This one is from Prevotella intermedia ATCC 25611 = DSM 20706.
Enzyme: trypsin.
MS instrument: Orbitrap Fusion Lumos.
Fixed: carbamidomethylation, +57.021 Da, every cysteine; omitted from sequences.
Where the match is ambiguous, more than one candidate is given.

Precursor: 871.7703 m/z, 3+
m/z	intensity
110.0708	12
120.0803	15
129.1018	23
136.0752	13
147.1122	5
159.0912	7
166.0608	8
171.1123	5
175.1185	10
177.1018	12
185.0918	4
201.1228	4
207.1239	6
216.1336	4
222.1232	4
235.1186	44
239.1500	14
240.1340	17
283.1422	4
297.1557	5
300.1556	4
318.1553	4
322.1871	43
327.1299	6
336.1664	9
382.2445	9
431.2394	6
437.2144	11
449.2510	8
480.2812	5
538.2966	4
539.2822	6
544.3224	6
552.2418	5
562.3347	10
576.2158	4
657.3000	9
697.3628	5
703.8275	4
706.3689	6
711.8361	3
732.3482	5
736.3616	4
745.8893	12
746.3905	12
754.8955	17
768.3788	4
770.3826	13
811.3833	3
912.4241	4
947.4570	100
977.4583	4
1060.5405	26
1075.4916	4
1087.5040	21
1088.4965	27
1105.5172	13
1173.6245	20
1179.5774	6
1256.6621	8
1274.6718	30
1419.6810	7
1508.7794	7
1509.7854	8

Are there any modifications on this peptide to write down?
No, none.

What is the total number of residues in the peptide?
Number of residues: 23.

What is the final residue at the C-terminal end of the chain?
Arginine, i.e. R.

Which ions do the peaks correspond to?
| m/z | ion |
|---|---|
| 175.1185 | y1 |
| 322.1871 | y2 |
| 437.2144 | y3 |
| 552.2418 | y4 |
| 736.3616 | y6 |
| 947.4570 | y8 |
| 1060.5405 | y9 |
| 1173.6245 | y10 |
| 1274.6718 | y11 |
| 706.3689 | y12^2+ |
| 1508.7794 | y13 |
| 754.8955 | y13^2+ |
| 1105.5172 | b10 |
| 1256.6621 | y11-18 |
| 697.3628 | y12-18^2+ |
| 745.8893 | y13-18^2+ |
| 239.1500 | b2-18 |
| 240.1340 | b2-17 |
| 120.0803 | b2-18^2+ |
| 297.1557 | b3-17 |
| 538.2966 | b5-18 |
| 539.2822 | b5-17 |
| 1087.5040 | b10-18 |
| 1088.4965 | b10-17 |
| 711.8361 | b13-18^2+ |
| 768.3788 | b14-18^2+ |
| 171.1123 | int GL |
| 207.1239 | int PH-28 |
| 235.1186 | int PH |
| 283.1422 | int PNA |
| 300.1556 | int GLE |
| 318.1553 | int PHT-18 |
| 336.1664 | int PHT |
| 449.2510 | int PHTL |
| 562.3347 | int PHTLL |
| 110.0708 | H immonium |
| 746.3905 | y13-18^2+ M+1 |
| 1509.7854 | y13 M+1 |

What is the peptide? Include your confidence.
#1 QKGLEFTDADPHTLLPNALDDFR	99%
Another precursor seems to contribute: AHGDYILPDNVPSNEFLNLENDK, 3+, precursor 872.08. Ions: y1 147.1122, b6 657.3000, y6 732.3482, b7 770.3826, y12 1419.6810